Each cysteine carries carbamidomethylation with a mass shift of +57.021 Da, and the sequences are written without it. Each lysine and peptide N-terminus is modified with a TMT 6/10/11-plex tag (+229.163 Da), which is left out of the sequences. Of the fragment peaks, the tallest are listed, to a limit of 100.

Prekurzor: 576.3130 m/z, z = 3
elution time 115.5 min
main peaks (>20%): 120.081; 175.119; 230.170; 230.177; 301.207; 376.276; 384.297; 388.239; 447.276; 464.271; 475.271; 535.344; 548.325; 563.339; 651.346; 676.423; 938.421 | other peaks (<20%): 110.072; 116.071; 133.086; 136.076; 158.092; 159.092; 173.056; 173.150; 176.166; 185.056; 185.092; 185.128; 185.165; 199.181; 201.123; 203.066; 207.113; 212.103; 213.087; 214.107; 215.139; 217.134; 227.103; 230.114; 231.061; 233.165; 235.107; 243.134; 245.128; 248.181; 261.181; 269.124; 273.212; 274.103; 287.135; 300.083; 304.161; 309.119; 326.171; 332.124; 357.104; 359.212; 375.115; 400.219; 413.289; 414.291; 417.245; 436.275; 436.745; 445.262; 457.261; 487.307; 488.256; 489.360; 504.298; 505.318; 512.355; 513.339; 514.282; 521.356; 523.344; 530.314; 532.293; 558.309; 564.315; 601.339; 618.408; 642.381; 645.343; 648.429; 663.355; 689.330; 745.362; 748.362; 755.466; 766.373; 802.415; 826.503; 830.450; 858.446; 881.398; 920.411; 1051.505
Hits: {"AYVLLGDDSFLER": 0.99}
PTMs: only the fixed ones
Precursor mass error: +1.8 ppm
Protein: ER degradation-enhancing alpha-mannosidase-like protein 3 (EDEM3, Q9BZQ6)
Position in protein: 302-314
Neutral mass: 1725.917 Da
Order taken from the database: none
Interpreted peaks: 120.081 Imm-F | 136.076 Imm-Y | 158.092 y1-NH3 | 173.056 int. GD | 175.119 y1 | 185.056 int. DS-H2O | 203.066 int. DS | 207.113 int. SF-CO | 215.139 int. LE-CO | 230.170 tag ion | 231.061 int. DD | 235.107 int. SF | 243.134 int. LE | 273.212 a1 | 287.135 y2-NH3 | 301.207 b1 | 304.161 y2 | 375.115 int. GDDS | 400.219 y3-NH3 | 417.245 y3 | 436.275 a2 | 464.271 b2 | 535.344 a3 | 563.339 b3 | 564.315 y4 | 648.429 a4 | 651.346 y5 | 676.423 b4 | 748.362 y6-H2O | 766.373 y6 | 881.398 y7 | 920.411 y8-H2O | 938.421 y8 | 1051.505 y9

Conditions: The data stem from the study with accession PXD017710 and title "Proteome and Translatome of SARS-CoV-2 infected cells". This sample is of Homo sapiens origin. Proteolysis: trypsin. The fragmentation method was HCD, and the measurements were made on Q Exactive HF.